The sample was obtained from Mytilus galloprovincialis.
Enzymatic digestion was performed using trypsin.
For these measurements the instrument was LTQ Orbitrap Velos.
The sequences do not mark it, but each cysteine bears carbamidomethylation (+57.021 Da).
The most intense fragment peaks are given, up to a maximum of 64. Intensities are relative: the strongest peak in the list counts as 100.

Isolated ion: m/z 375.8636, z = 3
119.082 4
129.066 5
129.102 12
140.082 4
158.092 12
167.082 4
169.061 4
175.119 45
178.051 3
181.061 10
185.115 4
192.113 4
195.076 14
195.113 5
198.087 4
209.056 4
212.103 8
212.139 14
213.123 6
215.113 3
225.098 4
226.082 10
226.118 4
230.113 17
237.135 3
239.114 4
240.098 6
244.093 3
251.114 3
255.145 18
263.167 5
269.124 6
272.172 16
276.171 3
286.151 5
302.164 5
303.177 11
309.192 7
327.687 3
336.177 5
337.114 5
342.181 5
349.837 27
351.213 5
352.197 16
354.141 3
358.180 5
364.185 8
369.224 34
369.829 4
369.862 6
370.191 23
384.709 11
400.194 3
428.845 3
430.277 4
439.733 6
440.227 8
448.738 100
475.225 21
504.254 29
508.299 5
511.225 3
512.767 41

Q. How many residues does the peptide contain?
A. Length: 9 residues.

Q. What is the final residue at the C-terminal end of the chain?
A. Arginine, i.e. R.

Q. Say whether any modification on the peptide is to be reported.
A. No.

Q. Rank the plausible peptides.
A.
* TQQNERPPR, 99%

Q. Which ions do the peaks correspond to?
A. 175.119 -> y1 | 272.172 -> y2 | 369.224 -> y3 | 185.115 -> y3 2+ | 263.167 -> y4 2+ | 327.687 -> y5 2+ | 384.709 -> y6 2+ | 448.738 -> y7 2+ | 512.767 -> y8 2+ | 342.181 -> y8 3+ | 230.113 -> b2 | 158.092 -> y1-NH3 | 255.145 -> y2-NH3 | 351.213 -> y3-H2O | 352.197 -> y3-NH3 | 508.299 -> y4-NH3 | 439.733 -> y7-H2O 2+ | 440.227 -> y7-NH3 2+ | 504.254 -> y8-NH3 2+ | 212.103 -> b2-H2O | 369.862 -> parent-H2O 3+ | 370.191 -> parent-NH3 3+ | 195.113 -> int. PP | 226.082 -> int. NE-H2O | 244.093 -> int. NE | 286.151 -> int. ER | 400.194 -> int. NER